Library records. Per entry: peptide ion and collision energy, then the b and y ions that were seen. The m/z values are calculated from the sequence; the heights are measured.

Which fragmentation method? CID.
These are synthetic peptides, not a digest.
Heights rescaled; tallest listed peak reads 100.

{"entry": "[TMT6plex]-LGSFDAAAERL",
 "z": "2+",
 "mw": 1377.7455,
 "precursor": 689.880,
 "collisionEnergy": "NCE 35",
 "mz_array": [288.203, 315.682, 343.254, 400.276, 417.246, 446.730, 487.308, 488.283, 490.246, 518.757, 559.320, 624.333, 630.357, 634.376, 745.384, 749.403, 820.440, 891.477, 892.452, 962.514, 979.484, 1036.506, 1091.557],
 "intensity_array": [7, 6, 10, 5, 3, 2, 4, 2, 1, 4, 8, 36, 96, 34, 10, 100, 8, 17, 15, 11, 3, 20, 13],
 "assignment": ["y2", "y6++", "b1", "b2", "y3", "y8++", "b3", "y4", "y9++", "y10++", "y5", "b10++", "y6", "b4", "y7", "b5", "b6", "b7", "y8", "b8", "y9", "y10", "b9"]}

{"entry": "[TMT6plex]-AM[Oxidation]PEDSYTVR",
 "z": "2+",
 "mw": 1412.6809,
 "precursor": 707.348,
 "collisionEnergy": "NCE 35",
 "mz_array": [274.187, 301.207, 448.243, 538.298, 625.330, 674.338, 740.357, 789.365, 869.400, 876.397, 966.453, 1039.460, 1113.488, 1140.508, 1239.576],
 "intensity_array": [2, 8, 10, 2, 100, 29, 9, 56, 1, 3, 20, 5, 7, 4, 8],
 "assignment": ["y2", "b1", "b2", "y4", "y5", "b4", "y6", "b5", "y7", "b6", "y8", "b7", "y9", "b8", "b9"]}

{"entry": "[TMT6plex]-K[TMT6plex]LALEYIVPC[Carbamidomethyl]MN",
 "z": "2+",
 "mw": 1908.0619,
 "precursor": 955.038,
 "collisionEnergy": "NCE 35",
 "mz_array": [424.132, 521.185, 587.428, 588.873, 620.253, 645.415, 694.950, 700.512, 733.337, 743.476, 771.549, 823.491, 884.633, 889.011, 896.400, 1013.676, 1025.443, 1138.527, 1176.739, 1209.564, 1289.823, 1322.648, 1388.892],
 "intensity_array": [2, 31, 8, 12, 7, 24, 37, 8, 1, 5, 3, 10, 18, 24, 4, 6, 56, 1, 6, 2, 17, 3, 100],
 "assignment": ["y3", "y4", "b1", "b6++", "y5", "b7++", "b8++", "b2", "y6", "b9++", "b3", "b10++", "b4", "b11++", "y7", "b5", "y8", "y9", "b6", "y10", "b7", "y11", "b8"]}

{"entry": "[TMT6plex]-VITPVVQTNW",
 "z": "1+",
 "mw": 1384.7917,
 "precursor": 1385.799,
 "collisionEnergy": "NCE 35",
 "mz_array": [442.323, 543.370, 548.246, 640.423, 647.315, 739.492, 838.560, 843.436, 944.484, 966.619, 1057.568, 1067.666, 1181.709],
 "intensity_array": [27, 75, 3, 6, 3, 89, 100, 35, 18, 95, 6, 55, 91],
 "assignment": ["b2", "b3", "y4", "b4", "y5", "b5", "b6", "y7", "y8", "b7", "y9", "b8", "b9"]}

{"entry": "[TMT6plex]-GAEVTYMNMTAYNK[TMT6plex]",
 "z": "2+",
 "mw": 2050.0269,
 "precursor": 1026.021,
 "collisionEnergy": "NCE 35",
 "mz_array": [358.229, 376.276, 487.271, 490.319, 586.340, 653.382, 687.387, 724.419, 825.467, 850.451, 882.929, 956.507, 981.491, 1070.550, 1095.534, 1201.591, 1226.575, 1327.622, 1364.654, 1398.660, 1465.702, 1561.723, 1564.770, 1675.766, 1693.813],
 "intensity_array": [24, 53, 100, 65, 59, 65, 65, 35, 76, 76, 6, 53, 65, 59, 53, 82, 41, 29, 65, 24, 76, 24, 41, 24, 12],
 "assignment": ["b2", "y1", "b3", "y2", "b4", "y3", "b5", "y4", "y5", "b6", "y13++", "y6", "b7", "y7", "b8", "y8", "b9", "b10", "y9", "b11", "y10", "b12", "y11", "b13", "y12"]}

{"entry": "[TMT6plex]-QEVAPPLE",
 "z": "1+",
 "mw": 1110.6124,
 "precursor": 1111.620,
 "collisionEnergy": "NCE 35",
 "mz_array": [358.197, 455.250, 487.271, 586.340, 657.377, 754.398, 964.567],
 "intensity_array": [6, 12, 26, 38, 100, 7, 15],
 "assignment": ["y3", "y4", "b2", "b3", "b4", "y7", "b7"]}